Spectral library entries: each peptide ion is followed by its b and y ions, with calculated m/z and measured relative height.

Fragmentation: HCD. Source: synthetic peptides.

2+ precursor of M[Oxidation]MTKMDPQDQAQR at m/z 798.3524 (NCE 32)
175.119(5) = y1
279.083(17) = b2
374.215(3) = y3
380.131(5) = b3
502.273(16) = y4
508.226(2) = b4
608.791(10) = y10 2+
639.266(3) = b5
724.835(4) = y12 2+
754.293(21) = b6
842.411(100) = y7
957.438(28) = y8
1088.479(30) = y9
1216.574(12) = y10

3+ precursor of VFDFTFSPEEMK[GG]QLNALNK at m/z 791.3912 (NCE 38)
147.113(32) = y1
247.144(60) = b2
261.156(100) = y2
362.171(84) = b3
374.240(25) = y3
445.277(32) = y4
559.320(45) = y5
610.287(8) = b5
672.404(53) = y6
764.893(40) = y12 2+
1042.600(29) = y8
1173.641(22) = y9
1302.683(29) = y10
1431.726(11) = y11
1528.779(28) = y12
1615.811(9) = y13

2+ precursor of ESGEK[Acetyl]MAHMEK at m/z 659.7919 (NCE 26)
147.113(34) = y1
217.082(12) = b2
274.103(6) = b3
276.155(26) = y2
403.146(8) = b4
407.196(49) = y3
458.723(26) = y7 2+
523.244(10) = y8 2+
544.255(60) = y4
551.755(100) = y9 2+
573.251(10) = b5
586.739(4) = b10 2+
595.271(79) = y10 2+
615.292(76) = y5
704.292(6) = b6
746.332(89) = y6
775.329(7) = b7
912.388(15) = b8
916.438(62) = y7
1043.428(14) = b9
1045.480(11) = y8
1102.502(32) = y9
1172.471(20) = b10
1189.534(2) = y10

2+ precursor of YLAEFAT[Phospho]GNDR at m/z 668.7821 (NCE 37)
175.119(42) = y1
277.155(100) = b2
290.146(7) = y2
348.192(22) = b3
404.189(5) = y3
430.669(2) = y7 2+
461.210(57) = y4
477.234(5) = b4
642.224(2) = y5
713.261(3) = y6
860.330(9) = y7
989.372(3) = y8
1060.410(11) = y9